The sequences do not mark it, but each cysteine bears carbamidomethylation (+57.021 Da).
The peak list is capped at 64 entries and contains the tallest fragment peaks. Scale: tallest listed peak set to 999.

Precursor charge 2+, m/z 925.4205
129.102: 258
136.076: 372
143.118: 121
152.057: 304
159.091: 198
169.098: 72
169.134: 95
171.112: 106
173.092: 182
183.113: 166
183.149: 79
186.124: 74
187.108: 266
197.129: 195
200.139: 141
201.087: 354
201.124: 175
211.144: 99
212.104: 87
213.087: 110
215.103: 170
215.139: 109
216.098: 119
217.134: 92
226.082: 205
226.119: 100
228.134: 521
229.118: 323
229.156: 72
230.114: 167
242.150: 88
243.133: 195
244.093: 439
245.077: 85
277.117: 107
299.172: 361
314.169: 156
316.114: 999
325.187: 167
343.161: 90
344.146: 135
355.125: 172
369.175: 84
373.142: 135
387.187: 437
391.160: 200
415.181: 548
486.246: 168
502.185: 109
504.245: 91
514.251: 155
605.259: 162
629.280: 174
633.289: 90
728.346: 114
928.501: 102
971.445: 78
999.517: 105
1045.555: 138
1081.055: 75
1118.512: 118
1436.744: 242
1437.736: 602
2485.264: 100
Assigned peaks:
- a2, 173.09
- b2, 201.09
- y2-H2O, 229.12
- DVV internal, 314.17
- b3, 316.11
- y3-H2O, 343.16
- y3-NH3, 344.15
- a4, 387.19
- ENF internal, 391.16
- b4, 415.18
- ENFL internal, 504.25
- b5, 514.25
- b6, 629.28
- b7, 728.35
- b9, 971.45
- b10, 1118.51
Rank 1: AEDVVDVENFLEENEV, probability 0.99
Mods: none
Calculated mass: 1848.8265 Da
Error: -0.0 ppm
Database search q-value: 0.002
From protein: Carboxypeptidase B (Cpb1, B2RS76)
Location: 71-86
Measured neutral mass: 1848.826 Da
Cleavage: one end was not made by the enzyme

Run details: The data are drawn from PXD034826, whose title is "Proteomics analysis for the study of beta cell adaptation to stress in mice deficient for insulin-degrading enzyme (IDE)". Species sampled: Mus musculus. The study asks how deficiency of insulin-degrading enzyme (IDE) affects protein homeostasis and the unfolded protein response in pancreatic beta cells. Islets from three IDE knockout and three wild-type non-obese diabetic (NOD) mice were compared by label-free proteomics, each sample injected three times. Recorded for this sample: strain: NOD; material: pancreatic islets. Digest: trypsin. Data acquired on timsTOF. Fragment peaks have been charge-reduced to 1+ wherever their charge could be determined.